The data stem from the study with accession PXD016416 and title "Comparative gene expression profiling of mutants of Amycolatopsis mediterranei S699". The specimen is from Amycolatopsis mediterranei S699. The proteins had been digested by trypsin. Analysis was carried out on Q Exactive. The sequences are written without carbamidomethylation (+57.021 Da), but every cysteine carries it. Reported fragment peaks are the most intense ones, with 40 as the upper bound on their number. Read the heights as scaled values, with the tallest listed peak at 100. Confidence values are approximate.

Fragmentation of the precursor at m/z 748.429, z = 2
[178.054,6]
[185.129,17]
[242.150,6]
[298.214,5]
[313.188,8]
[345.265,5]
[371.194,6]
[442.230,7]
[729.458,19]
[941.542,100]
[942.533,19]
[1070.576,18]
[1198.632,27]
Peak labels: b2 (185.13), internal AIG (242.15), b3 (298.21), internal AIGA (313.19), internal IGAE (371.19), y7 (729.46), y9 (941.54), y10 (1070.58), y12 (1198.63)
Potential peptides: {"LAIGAEPDGTLVALR": "90%"}
Monoisotopic mass: 1494.8406 Da
Intensity explained: 85%
Bonds covered: 5 of 14
Protein: Carbon-monoxide dehydrogenase large subunit (RAM_15460, A0A9R0U8I4)
Protein's organism: Amycolatopsis mediterranei
Measured neutral mass: 1494.843 Da
Stretches of unproven order: L1-A2, G4-A5, P7-D8, G9-R15